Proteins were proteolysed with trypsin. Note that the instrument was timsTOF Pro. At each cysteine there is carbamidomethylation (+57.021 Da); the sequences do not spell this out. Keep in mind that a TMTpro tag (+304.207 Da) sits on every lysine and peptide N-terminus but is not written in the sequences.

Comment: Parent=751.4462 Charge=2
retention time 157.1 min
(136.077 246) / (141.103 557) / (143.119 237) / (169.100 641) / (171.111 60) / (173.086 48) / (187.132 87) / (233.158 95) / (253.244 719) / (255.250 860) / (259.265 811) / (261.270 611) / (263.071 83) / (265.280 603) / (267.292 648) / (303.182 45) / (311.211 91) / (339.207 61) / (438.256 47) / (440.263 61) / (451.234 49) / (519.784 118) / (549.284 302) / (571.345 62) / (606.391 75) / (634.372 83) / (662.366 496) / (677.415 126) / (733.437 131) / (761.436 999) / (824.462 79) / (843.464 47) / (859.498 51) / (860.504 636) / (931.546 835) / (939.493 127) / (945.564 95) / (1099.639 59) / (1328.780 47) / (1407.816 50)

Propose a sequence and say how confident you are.
EDLVVAPAGITL
Match confidence: 0.99

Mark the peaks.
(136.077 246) [unknown] / (141.103 557) [unknown] / (143.119 237) [unknown] / (169.100 641) [unknown] / (171.111 60) [unknown] / (173.086 48) [unknown] / (187.132 87) [unknown] / (233.158 95) [unknown] / (253.244 719) [unknown] / (255.250 860) [unknown] / (259.265 811) [unknown] / (261.270 611) [unknown] / (263.071 83) [unknown] / (265.280 603) [unknown] / (267.292 648) [unknown] / (303.182 45) [unknown] / (311.211 91) [unknown] / (339.207 61) [unknown] / (438.256 47) [unknown] / (440.263 61) [unknown] / (451.234 49) [unknown] / (519.784 118) [unknown] / (549.284 302) [b2] / (571.345 62) [y6] / (606.391 75) [unknown] / (634.372 83) [a3] / (662.366 496) [b3] / (677.415 126) [unknown] / (733.437 131) [a4] / (761.436 999) [b4] / (824.462 79) [unknown] / (843.464 47) [unknown] / (859.498 51) [unknown] / (860.504 636) [b5] / (931.546 835) [b6] / (939.493 127) [unknown] / (945.564 95) [unknown] / (1099.639 59) [b8] / (1328.780 47) [unknown] / (1407.816 50) [unknown]

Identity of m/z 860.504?
Peak m/z 860.504 -> b5: the first 5 residues (EDLVV), charge 1+.

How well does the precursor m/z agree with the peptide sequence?
Compared with the calculated m/z (751.4435), the error amounts to +3.6 ppm.